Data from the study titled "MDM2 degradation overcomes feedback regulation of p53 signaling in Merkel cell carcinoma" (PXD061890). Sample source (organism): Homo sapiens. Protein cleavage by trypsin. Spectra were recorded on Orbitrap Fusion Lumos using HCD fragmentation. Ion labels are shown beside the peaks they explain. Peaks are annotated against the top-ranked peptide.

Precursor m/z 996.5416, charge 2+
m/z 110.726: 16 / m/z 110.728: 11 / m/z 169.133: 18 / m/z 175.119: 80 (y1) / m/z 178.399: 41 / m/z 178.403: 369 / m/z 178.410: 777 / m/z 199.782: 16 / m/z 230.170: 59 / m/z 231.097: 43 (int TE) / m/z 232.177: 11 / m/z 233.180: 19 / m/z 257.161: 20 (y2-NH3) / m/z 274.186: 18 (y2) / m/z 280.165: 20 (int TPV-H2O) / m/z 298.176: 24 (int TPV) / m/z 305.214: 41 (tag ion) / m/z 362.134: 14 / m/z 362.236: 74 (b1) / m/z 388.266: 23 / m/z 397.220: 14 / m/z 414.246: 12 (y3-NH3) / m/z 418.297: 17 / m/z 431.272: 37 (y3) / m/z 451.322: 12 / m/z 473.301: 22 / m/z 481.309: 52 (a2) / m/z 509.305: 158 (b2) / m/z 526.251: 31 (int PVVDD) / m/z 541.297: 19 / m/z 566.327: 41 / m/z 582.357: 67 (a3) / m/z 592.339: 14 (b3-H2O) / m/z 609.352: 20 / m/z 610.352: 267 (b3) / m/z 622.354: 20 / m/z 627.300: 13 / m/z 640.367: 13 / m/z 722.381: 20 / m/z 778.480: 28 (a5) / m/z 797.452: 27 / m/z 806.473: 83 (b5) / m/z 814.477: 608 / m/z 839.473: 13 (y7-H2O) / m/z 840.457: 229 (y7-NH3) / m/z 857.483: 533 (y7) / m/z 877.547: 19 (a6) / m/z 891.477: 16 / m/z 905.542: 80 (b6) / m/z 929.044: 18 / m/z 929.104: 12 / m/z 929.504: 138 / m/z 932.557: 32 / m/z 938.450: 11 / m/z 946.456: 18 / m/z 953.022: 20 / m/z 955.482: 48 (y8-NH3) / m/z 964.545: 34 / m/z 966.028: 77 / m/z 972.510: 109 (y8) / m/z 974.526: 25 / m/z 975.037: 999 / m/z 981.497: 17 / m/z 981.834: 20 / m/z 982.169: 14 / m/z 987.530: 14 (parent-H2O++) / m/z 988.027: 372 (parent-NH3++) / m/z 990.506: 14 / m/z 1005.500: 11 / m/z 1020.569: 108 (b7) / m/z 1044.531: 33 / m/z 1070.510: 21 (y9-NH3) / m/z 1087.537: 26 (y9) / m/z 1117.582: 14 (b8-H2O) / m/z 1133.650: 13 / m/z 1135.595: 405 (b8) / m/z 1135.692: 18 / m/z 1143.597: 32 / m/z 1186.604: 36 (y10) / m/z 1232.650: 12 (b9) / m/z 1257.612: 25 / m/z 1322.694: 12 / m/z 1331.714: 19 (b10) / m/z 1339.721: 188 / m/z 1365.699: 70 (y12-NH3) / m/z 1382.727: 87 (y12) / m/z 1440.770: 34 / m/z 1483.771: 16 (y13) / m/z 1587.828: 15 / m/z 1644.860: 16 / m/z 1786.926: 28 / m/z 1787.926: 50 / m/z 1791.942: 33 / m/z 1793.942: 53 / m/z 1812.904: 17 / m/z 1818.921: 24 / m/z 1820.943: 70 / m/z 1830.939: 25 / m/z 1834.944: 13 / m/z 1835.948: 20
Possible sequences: {"(tmtpro)-GFTPVVDDPVTER(cit)VR": "90%"}
Chemical formula: C82[13C]7H143N21[15N]2O28
Theoretical neutral mass: 1991.0648 Da
Intensity explained: 43%
Bond coverage: 12 of 14
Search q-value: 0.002
Species: Homo sapiens
Precursor neutral mass: 1991.069 Da